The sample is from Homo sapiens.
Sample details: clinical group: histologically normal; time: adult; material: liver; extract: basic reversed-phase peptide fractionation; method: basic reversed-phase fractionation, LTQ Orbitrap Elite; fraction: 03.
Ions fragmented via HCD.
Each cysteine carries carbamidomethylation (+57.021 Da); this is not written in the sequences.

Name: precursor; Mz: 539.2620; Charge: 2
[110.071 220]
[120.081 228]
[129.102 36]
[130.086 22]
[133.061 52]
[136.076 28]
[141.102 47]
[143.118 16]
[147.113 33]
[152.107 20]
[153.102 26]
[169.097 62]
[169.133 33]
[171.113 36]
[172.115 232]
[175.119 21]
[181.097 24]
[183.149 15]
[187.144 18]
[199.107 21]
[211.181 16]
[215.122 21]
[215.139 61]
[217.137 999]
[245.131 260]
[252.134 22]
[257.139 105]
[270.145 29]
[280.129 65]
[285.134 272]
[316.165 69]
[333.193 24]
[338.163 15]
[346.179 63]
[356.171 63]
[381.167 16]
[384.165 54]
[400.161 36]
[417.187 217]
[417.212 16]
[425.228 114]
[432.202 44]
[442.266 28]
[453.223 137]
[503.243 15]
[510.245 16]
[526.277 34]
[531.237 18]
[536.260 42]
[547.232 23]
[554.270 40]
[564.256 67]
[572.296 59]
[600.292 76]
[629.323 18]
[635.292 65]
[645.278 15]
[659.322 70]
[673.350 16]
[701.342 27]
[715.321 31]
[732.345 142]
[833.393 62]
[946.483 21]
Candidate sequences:
#1 MLTPAFHFN [99%]
PTMs: none
Calculated monoisotopic mass: 1076.5113 Da
Intensity explained: 77%
Bond coverage: 8 of 8
Neutral mass: 1076.509 Da
Residues the ladder does not order: none
Peaks accounted for:
- a(2), 217.137
- internal FH, 285.134
- b(2), 245.131
- immonium F, 120.081
- immonium H, 110.071
- y(3), 417.187
- y(6), 732.345
- internal PAFH, 453.223
- internal FH-CO, 257.139
- internal PAFHF, 600.292
- internal PAF, 316.165
- y(4), 564.256
- y(2), 280.129
- y(5), 635.292
- b(3), 346.179
- internal AFH, 356.171
- internal PA, 169.097
- y(7), 833.393
- internal LT, 215.139
- y(1), 133.061
- internal PA-CO, 141.102
- internal FHF, 432.202
- y(3)-NH3, 400.161
- internal TP-CO, 171.113
- y(6)-NH3, 715.321
- internal TPA, 270.145
- internal TP-H2O, 181.097
- y(4)-NH3, 547.232
- internal TPA-H2O, 252.134
- y(8), 946.483
- internal TP, 199.107
- internal LT-CO, 187.144
- internal TPAF, 417.212
- internal AFHF, 503.243